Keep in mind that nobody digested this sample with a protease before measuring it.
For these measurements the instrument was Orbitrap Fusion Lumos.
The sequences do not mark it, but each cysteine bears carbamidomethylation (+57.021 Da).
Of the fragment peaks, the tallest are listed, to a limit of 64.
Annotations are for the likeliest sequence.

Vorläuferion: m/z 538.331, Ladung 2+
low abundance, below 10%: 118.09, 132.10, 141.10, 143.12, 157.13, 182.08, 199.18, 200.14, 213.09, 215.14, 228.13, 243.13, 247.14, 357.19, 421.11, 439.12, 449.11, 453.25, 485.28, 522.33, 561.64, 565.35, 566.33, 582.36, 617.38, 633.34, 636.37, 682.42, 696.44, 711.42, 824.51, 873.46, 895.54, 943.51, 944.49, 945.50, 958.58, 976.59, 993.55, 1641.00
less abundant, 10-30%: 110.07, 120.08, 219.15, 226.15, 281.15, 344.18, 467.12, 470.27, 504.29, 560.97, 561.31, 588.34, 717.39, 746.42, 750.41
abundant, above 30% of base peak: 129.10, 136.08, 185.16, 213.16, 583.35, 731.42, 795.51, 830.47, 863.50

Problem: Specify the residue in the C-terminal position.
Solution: Valine, symbol V.

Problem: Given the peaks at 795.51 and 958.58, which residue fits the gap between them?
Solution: The residue matching the gap of 163.07 is tyrosine (Y), residue mass 163.06.

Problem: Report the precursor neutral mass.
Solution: 1074.647 Da, found by subtracting 1.00728 from the m/z and multiplying the difference by 2.

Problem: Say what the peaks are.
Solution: 118.09 y(1), 136.08 imm. Y, 185.16 a(2), 213.16 b(2), 281.15 y(2), 357.19 internal NNK, 470.27 internal LNNK, 522.33 y(4), 636.37 y(5), 682.42 b(6), 750.41 y(6), 795.51 b(7), 863.50 y(7), 958.58 b(8), 976.59 y(8)

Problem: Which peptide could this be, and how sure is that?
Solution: {"VLLNNKLYV": "99%"}